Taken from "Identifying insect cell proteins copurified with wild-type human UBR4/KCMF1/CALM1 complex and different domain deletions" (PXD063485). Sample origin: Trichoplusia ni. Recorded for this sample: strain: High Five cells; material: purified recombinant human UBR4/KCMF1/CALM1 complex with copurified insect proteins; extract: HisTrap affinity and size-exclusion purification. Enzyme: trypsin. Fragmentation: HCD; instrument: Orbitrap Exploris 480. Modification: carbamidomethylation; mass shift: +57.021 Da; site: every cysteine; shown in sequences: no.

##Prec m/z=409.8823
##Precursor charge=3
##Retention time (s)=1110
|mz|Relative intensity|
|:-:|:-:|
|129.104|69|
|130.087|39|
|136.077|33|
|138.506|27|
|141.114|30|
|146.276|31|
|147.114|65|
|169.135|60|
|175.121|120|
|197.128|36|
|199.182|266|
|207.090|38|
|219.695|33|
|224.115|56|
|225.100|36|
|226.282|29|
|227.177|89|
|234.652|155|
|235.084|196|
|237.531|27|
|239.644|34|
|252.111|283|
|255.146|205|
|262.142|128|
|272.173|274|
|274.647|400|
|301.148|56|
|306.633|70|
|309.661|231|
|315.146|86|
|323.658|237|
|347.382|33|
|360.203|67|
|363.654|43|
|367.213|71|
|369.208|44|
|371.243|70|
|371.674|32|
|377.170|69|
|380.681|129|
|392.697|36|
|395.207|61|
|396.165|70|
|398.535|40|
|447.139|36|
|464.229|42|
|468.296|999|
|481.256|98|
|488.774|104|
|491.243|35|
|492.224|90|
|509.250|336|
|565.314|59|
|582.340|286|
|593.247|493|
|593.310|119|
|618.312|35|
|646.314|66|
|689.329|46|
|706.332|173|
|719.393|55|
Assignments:
  175.121 y1+ +R
  272.173 y2+ +P
  371.243 y3+ +V
  468.296 y4+ +P
  234.652 y4++
  582.340 y5+ +N
  719.393 y6+ +H
  360.203 y6++
  488.774 y9++ +SGL
  252.111 b2+ +NH
  396.165 b4+ +SG
  509.250 b5+ +L
  646.314 b6+ +H
  323.658 b6++
  380.681 b7++ +N
  255.146 y2-NH3+
  565.314 y5-NH3+
  235.084 b2-NH3+
  491.243 b5-H2O+
  492.224 b5-NH3+
  315.146 b6-NH3++
  371.674 b7-H2O++
  224.115 a2+
  481.256 a5+
  618.312 a6+
  169.135 internal PV-CO
  197.128 internal PV
  207.090 internal HS-H2O
  225.100 internal HS
  395.207 internal HSGL
Best hit: NHSGLHNPVPR (secure, 99%)
Molecular formula: C52H82N20O15; Monoisotopic mass: 1226.6269 Da; Error: -1.4 ppm; Explained intensity: 60%; Protein match: Chromodomain-helicase-DNA-binding protein 7 (LOC113501251, A0A7E5WBN9); Protein positions: 2306-2316; Neutral mass: 1226.625 Da; Residues whose order the peaks leave open: N1-H2, S3-G4